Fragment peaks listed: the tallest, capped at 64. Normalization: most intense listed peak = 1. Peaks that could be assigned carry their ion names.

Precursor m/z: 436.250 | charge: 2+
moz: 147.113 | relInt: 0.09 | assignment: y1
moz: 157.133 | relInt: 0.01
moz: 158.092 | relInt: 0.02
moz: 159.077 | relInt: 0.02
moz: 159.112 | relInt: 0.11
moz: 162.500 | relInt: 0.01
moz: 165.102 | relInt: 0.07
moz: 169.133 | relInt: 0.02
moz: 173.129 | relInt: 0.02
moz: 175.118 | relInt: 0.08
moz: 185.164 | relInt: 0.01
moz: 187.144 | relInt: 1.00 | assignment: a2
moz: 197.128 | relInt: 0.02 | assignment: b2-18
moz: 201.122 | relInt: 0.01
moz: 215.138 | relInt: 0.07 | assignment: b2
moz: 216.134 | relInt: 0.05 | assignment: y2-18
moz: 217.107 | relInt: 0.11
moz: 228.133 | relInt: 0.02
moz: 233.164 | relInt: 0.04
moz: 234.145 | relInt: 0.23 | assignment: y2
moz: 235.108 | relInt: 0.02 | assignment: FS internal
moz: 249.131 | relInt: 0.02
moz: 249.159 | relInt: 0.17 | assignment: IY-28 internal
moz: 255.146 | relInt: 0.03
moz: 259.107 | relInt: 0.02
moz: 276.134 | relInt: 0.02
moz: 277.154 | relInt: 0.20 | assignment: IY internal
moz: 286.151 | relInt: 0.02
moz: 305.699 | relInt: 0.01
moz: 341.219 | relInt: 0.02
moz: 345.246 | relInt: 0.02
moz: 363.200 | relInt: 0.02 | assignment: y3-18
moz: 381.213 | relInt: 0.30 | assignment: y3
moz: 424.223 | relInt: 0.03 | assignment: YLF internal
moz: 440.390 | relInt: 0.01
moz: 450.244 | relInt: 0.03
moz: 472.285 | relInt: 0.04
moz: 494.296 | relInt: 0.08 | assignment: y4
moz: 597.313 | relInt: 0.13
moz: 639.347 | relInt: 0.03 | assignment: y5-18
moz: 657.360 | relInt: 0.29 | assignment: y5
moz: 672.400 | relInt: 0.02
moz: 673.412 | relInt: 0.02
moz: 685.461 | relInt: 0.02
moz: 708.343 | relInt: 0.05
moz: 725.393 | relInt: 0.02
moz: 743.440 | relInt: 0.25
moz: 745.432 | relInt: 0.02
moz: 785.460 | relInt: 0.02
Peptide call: TIYLFSK
Reliability: 99%
Chemical formula: C43H66N8O11
Monoisotopic mass: 870.4851 Da
Explained intensity: 65%
Bonds covered: 5 of 6
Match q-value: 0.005
Taxon: Homo sapiens
Measured neutral mass: 870.485 Da
Specificity: one end was not made by the enzyme
Residues the ladder does not order: T1-I2

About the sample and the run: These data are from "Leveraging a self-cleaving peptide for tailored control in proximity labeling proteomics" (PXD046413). Sample organism: Homo sapiens. Proteins were cut into peptides with trypsin. For these measurements the instrument was Q Exactive HF. Where isotope peaks gave a fragment's charge, it was converted to its singly charged m/z.